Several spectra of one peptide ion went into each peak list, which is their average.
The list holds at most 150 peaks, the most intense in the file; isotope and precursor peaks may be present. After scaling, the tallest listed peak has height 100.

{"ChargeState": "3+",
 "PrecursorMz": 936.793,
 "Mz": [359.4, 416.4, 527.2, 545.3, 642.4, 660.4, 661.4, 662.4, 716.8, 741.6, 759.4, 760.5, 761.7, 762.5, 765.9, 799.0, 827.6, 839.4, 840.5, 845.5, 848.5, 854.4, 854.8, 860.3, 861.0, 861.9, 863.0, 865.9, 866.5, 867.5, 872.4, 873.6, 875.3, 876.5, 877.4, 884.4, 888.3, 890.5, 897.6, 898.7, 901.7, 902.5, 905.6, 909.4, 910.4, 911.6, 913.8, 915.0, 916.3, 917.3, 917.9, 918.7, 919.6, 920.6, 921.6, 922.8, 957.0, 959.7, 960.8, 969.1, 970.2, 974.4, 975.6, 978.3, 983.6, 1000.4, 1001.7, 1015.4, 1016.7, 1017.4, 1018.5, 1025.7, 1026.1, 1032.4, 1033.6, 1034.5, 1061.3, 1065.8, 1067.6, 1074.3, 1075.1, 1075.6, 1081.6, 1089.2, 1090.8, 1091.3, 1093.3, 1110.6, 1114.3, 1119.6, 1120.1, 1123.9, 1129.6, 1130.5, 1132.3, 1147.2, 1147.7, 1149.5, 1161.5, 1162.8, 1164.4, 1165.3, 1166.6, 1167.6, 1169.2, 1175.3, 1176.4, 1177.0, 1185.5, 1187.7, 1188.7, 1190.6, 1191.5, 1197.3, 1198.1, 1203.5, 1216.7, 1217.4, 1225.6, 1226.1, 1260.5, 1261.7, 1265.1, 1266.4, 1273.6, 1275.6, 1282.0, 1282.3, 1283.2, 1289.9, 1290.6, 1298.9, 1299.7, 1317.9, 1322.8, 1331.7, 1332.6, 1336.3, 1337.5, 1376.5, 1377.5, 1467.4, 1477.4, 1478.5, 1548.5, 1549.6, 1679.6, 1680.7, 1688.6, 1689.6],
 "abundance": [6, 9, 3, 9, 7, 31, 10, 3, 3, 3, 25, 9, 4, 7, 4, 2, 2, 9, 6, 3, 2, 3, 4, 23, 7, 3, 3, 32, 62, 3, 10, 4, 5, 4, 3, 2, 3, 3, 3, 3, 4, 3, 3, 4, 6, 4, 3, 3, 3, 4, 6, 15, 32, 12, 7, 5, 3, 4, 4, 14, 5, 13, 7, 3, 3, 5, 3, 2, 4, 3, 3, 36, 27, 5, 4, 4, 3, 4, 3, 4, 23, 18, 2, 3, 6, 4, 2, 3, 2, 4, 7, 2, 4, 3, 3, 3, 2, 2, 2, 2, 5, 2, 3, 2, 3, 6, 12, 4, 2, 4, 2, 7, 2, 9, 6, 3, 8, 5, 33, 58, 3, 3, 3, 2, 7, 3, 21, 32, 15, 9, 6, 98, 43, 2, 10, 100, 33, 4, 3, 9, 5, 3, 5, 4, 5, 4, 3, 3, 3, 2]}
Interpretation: VIPSDTDFVDTWTAMEQLVDEGLVK
P(correct): 99%
Mods: none; Calculated monoisotopic mass: 2807.3575 Da; Intensity explained: 42%; Bond coverage: 13 of 24; Stretches of unproven order: V1-I2, P3-V9, T13-M15, E16-Q17, V24-K25
Fragment ions: 359.4 y3; 416.4 y4; 545.3 y5; 660.4 y6; 661.4 y6 M+1; 759.4 y7; 760.5 y7 M+1; 860.3 y15^2; 872.4 y8; 873.6 y8 M+1; 969.1 b17^2; 974.4 b9; 975.6 b9 M+1; 1025.7 b18^2; 1075.1 b19^2; 1129.6 y10; 1130.5 y10 M+1; 1190.6 b11; 1191.5 b11 M+1; 1197.3 b21^2; 1216.7 b22-H2O^2; 1225.6 b22^2; 1282.3 b23^2; 1289.9 y23-H2O^2 or y23-NH3^2; 1298.9 y23^2; 1322.8 b24-H2O^2; 1331.7 y12 or b24^2; 1376.5 b12; 1377.5 b12 M+1

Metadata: Organism of origin: Rattus norvegicus. Fragmented using CID. Fragment m/z values are accurate only to about 0.5.